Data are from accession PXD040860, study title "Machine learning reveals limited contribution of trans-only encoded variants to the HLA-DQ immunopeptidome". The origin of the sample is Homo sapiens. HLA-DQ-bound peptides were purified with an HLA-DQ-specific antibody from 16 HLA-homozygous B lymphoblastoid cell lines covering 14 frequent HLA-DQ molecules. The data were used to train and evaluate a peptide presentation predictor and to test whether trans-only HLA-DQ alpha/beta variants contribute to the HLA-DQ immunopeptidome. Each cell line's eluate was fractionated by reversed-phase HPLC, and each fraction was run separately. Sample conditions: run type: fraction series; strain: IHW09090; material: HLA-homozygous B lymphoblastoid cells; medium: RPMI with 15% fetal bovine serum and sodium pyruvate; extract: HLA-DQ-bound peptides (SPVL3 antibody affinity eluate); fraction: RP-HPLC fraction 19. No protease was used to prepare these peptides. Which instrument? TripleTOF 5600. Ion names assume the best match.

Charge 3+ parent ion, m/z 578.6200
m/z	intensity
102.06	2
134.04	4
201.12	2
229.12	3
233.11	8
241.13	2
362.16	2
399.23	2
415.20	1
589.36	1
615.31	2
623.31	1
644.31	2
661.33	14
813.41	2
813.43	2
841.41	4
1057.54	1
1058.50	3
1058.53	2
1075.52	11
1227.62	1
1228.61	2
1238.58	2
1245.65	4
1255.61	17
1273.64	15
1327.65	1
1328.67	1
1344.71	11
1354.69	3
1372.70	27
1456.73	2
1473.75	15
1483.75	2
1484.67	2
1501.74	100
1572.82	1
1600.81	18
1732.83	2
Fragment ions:
134.04  y1
233.11  y2
362.16  y3
399.23  b3
661.33  b5
1273.64  b11
1372.70  b12
1501.74  b13
1600.81  b14
1058.50  b9-NH3
1255.61  b11-H2O
1354.69  b12-H2O
1344.71  a12
1473.75  a13
1572.82  a14
201.12  internal TV
229.12  internal VE
415.20  internal SRGN
102.06  immonium E
Candidate peptides:
1. REIFDSRGNPTVEVD, 99%
Mods: none | Chemical formula: C73H116N22O27 | Calculated mass: 1732.8380 Da | Intensity explained: 84% | Cleavages seen: 6 of 14 | Source protein: Alpha-enolase (ENO1, P06733) | Residues: 9-23 | Measured neutral mass: 1732.838 Da | Order not fixed by the main ion series: R1-I3, F4-D5, S6-T11